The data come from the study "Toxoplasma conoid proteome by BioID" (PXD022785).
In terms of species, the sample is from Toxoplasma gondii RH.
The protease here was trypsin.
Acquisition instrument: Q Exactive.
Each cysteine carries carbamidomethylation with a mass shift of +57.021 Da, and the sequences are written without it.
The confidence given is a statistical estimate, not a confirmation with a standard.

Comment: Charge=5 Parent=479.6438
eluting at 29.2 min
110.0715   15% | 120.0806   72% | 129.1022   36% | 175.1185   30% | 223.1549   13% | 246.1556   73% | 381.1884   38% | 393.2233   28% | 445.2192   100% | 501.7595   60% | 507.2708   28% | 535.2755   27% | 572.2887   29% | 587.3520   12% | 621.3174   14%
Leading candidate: HLFHPEQLISGKEDAANNFAR
Estimated probability: 0.90
Modified residues: none
Formula: C106H160N32O32
Precursor error: -2.1 ppm
Matched intensity: 84%
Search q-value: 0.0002
Protein: Tubulin alpha chain (P10873)
Protein's organism: Toxoplasma gondii
Observed mass: 2393.183 Da
Peak annotations: 175.1185 y1; 246.1556 y2; 393.2233 y3; 507.2708 y4; 535.2755 b4; 381.1884 b6(2+); 445.2192 b7(2+); 501.7595 b8(2+); 223.1549 a2; 110.0715 immonium H; 120.0806 immonium F